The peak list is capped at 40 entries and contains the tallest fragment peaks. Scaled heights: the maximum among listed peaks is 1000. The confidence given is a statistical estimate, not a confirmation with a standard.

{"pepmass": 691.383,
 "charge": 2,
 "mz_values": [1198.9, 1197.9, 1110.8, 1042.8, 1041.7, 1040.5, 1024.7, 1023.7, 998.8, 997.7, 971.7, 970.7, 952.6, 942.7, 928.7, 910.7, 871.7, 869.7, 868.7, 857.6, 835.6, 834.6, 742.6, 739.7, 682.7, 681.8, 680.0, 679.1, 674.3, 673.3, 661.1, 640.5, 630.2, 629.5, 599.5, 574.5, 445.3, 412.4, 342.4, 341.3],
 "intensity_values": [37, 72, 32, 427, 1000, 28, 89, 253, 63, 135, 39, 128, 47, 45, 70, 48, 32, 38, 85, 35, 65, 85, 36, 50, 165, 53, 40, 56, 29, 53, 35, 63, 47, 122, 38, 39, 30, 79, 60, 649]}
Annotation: y3 = 341.3, y4 = 412.4, y6 = 640.5, y7 = 739.7, y8 = 868.7, y9 = 997.7, y11 = 1197.9, y11 2+ = 599.5, b7 = 742.6, b8 = 871.7, b9 = 970.7, b10 = 1041.7, b9-H2O = 952.6, b10-H2O = 1023.7, a9 = 942.7, precursor-H2O 2+ = 682.7, y8 iso1 = 869.7, b9 iso1 = 971.7, y9 iso1 = 998.8, b10-H2O iso1 = 1024.7, b10 iso1 = 1042.8, y11 iso1 = 1198.9
Match: ALSIEEVEVAPPK
Match probability: 99%
Mods: none; Calculated mass: 1380.7500 Da; Intensity explained: 79%; Protein match: S-(hydroxymethyl)glutathione dehydrogenase (SELMODRAFT_118490, D8RRY0); Location: 23-35; Organism: Selaginella moellendorffii; Precursor neutral mass: 1380.751 Da; Residues whose order the peaks leave open: A1-L2, S3-I4, P11-K13

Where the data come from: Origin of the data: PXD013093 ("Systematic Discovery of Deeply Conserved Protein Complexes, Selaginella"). The origin of the sample is Selaginella moellendorffii. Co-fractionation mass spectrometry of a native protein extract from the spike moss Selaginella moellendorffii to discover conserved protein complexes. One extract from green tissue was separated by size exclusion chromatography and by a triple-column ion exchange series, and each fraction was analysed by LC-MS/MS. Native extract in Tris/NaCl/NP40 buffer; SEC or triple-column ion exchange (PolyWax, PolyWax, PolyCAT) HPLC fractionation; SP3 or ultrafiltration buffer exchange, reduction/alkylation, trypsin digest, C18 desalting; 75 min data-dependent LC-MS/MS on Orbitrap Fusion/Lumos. Conditions of this sample: run type: fraction series; material: green tissue; extract: native protein extract, size exclusion chromatography; fraction: SEC fraction 12. Protease used: trypsin. Instrument used: Orbitrap Fusion Lumos. Fragment m/z values are accurate only to about 0.5.